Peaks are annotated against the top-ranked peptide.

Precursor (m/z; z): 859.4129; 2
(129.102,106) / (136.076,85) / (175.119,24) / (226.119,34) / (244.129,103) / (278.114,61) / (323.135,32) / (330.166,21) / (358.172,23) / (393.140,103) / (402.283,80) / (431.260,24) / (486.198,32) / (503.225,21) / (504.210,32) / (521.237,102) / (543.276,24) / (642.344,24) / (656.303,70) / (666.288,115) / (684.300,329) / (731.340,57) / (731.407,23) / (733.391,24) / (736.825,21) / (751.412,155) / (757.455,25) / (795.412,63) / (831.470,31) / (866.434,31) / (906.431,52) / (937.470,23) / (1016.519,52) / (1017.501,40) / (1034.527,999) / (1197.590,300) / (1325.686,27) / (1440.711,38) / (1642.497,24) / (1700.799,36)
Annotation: {"402.283": "y3 +RVK", "751.412": "y6 +YAD", "866.434": "y7 +D", "937.470": "y8 +A", "1034.527": "y9 +P", "1197.590": "y10 +Y", "1325.686": "y11 +K", "1440.711": "y12 +D", "278.114": "b2 +YN", "393.140": "b3 +D", "521.237": "b4 +K", "684.300": "b5 +Y", "736.825": "b12^2", "129.102": "y1-18", "1016.519": "y9-18", "1017.501": "y9-17", "503.225": "b4-18", "504.210": "b4-17", "666.288": "b5-18", "656.303": "a5", "244.129": "int(DK)", "358.172": "int(NDK)", "136.076": "immonium Y"}
Sequence: YNDKYPADYADRVK, 99%
PTMs: none | Molecular formula: C77H112N20O25 | Monoisotopic mass: 1716.8107 Da | Mass error: +0.3 ppm | Bonds covered: 9 of 13

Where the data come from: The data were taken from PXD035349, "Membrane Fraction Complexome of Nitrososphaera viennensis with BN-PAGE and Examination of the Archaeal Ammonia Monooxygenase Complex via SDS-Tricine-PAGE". Source species: Nitrososphaera viennensis EN76. Sample details: strain: EN76; material: membrane fraction; medium: freshwater medium with ammonium chloride and pyruvate; setting: continuous bioreactor culture; extract: n-dodecyl-beta-D-maltoside solubilised membrane proteins, gel bands. The proteins underwent trypsin digestion. Mass spectrometer used: Q Exactive HF. Note that fragments of known charge are reported as if singly charged.